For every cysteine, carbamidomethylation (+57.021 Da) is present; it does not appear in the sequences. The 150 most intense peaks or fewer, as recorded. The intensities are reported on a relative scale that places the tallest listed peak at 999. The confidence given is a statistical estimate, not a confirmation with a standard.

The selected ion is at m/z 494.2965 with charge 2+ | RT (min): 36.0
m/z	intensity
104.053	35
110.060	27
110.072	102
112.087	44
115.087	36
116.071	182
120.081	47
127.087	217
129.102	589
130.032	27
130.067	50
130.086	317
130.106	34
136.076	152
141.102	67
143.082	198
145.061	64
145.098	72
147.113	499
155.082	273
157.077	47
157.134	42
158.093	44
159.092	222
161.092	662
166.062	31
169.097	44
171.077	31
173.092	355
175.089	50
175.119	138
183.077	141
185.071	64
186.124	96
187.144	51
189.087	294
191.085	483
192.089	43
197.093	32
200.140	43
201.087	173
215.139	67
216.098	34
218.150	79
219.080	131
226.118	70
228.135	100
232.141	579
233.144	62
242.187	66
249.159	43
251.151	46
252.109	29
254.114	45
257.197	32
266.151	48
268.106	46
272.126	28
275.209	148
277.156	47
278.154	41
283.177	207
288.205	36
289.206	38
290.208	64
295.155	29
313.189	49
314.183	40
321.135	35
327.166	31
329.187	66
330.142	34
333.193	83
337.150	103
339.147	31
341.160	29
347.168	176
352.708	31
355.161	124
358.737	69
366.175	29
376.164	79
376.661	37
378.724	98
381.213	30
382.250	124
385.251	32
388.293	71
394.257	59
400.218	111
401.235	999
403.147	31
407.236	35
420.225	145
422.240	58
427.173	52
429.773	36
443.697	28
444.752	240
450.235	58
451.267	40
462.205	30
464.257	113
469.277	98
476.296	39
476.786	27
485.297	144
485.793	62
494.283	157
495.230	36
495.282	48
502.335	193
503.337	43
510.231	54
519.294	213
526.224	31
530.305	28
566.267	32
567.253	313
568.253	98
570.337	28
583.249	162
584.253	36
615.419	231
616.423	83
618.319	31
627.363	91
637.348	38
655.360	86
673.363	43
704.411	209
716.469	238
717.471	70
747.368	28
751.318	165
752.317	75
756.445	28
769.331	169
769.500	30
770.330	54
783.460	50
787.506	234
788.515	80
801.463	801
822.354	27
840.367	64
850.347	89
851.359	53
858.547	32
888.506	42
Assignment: EAATLNLKK
Certainty: 0.99
Formula: C43H78N12O14; Calculated mass: 986.5760 Da; Precursor mass error: +2.4 ppm; Share of listed intensity explained: 24%; Measured neutral mass: 986.578 Da
Peak annotations: 129.102 is y1-H2O; 130.086 is y1-NH3; 147.113 is y1; 173.092 is a2; 183.077 is b2-H2O; 201.087 is b2; 254.114 is b3-H2O; 257.197 is y2-H2O; 272.126 is b3; 275.209 is y2; 355.161 is b4-H2O; 358.737 is y6^2+; 385.251 is y7-H2O^2+; 388.293 is y3; 394.257 is y7^2+; 400.218 is int(ATLN); 429.773 is y8^2+; 502.335 is y4; 503.337 is y4 isotope; 615.419 is y5; 616.423 is y5 isotope; 716.469 is y6; 717.471 is y6 isotope; 769.500 is y7-H2O; 787.506 is y7; 788.515 is y7 isotope; 858.547 is y8

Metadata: The sample was taken from Bombyx mori. Recorded for this sample: material: whole animal; time: egg, freshly laid (white); stage: egg. Protein cleavage by trypsin. Instrument: Orbitrap Exploris 480 (fragmentation by HCD).